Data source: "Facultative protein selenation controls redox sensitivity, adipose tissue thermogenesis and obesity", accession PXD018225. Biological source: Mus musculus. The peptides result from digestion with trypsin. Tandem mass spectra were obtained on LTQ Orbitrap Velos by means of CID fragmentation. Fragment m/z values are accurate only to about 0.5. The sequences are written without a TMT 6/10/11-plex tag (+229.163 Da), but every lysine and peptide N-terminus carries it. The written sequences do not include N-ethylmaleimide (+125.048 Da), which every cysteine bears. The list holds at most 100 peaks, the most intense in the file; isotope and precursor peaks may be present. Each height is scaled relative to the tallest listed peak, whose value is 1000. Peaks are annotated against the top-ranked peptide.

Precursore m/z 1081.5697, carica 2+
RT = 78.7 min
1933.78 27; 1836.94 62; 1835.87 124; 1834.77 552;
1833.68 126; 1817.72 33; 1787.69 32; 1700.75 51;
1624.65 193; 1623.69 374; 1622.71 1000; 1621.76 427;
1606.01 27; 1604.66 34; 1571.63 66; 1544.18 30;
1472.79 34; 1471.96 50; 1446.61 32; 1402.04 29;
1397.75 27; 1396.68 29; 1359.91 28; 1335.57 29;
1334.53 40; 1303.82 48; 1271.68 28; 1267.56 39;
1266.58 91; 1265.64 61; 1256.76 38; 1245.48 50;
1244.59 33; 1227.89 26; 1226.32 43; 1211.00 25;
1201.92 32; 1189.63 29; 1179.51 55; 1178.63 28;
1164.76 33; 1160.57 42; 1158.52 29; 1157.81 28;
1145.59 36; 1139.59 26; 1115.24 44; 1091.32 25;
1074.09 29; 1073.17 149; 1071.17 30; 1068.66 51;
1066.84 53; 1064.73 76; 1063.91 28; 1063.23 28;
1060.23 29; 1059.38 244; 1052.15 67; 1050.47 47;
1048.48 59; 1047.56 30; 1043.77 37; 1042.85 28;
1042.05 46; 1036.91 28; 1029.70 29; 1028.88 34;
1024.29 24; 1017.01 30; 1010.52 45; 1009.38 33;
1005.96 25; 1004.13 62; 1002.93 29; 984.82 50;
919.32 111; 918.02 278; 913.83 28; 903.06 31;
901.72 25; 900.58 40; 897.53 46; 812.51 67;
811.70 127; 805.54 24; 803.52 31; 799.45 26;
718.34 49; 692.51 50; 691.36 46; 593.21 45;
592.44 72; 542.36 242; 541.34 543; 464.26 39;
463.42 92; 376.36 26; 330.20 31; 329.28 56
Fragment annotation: [(329.28, "b1"), (376.36, "y1"), (463.42, "y2"), (464.26, "y2 isotope"), (541.34, "b3"), (542.36, "b3 isotope"), (592.44, "y3"), (691.36, "y4"), (811.70, "y12²⁺"), (897.53, "b6"), (900.58, "y6-H2O"), (901.72, "y6-H2O isotope"), (1047.56, "y7"), (1160.57, "y8-H2O"), (1178.63, "y8"), (1244.59, "b9"), (1265.64, "y9"), (1396.68, "y10"), (1397.75, "y10 isotope"), (1621.76, "y12"), (1833.68, "y14")]
Candidate: VPDPQMSMENLVESK, probability 99%
Modified residues: only the fixed ones | Molecular formula: C87[13C]8H158N20[15N]2O30S2 | Precursor error: +3.9 ppm | Matched intensity: 27% | Cleavages seen: 11 of 14 | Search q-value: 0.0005 | Source protein: Phosphatidylinositol 3-kinase catalytic subunit type 3 (Pik3c3, Q6PF93) | Order not fixed by the main ion series: P2-D3, P4-Q5, N10-L11